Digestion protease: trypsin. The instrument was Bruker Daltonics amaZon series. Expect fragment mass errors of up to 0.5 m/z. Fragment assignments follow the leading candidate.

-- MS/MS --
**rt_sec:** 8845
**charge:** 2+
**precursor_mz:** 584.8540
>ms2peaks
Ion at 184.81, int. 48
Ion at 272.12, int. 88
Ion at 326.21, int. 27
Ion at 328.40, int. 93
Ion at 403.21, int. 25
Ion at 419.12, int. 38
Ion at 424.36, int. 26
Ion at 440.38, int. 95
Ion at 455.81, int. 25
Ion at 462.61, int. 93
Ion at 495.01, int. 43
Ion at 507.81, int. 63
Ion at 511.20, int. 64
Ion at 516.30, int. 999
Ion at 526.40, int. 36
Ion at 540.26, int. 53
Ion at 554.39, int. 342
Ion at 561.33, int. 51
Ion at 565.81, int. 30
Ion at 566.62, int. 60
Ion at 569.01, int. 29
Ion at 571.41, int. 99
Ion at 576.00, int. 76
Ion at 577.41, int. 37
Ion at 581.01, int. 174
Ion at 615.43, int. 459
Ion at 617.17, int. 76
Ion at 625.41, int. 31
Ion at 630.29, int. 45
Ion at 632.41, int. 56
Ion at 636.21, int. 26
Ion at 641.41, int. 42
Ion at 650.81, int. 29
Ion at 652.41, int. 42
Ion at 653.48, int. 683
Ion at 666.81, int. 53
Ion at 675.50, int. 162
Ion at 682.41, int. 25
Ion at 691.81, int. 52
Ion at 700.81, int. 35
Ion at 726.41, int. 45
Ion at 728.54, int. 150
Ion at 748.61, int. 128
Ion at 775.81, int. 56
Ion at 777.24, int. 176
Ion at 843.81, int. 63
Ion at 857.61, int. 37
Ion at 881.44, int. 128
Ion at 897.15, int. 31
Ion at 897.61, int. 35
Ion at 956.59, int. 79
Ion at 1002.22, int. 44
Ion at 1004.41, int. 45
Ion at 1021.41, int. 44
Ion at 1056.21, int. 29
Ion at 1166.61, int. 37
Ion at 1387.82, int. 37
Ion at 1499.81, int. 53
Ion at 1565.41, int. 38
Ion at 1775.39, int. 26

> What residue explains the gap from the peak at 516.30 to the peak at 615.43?
The spacing of 99.13 matches valine (V), whose residue mass is 99.07.

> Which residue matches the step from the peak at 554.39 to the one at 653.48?
That is a gap of 99.09, so it matches valine (V) (residue mass 99.07).

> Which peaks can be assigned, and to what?
272.12: y(2), 328.40: b(3), 516.30: y(4), 554.39: b(5), 576.00: parent-H2O^2+, 615.43: y(5), 625.41: a(6), 653.48: b(6), 728.54: y(6), 897.61: b(8), 956.59: y(8)

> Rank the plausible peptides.
1. VIDLLVPFPR (confidence 99%)

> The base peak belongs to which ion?
That peak, m/z 516.30, is y(4): the last 4 residues (PFPR), charge 1+.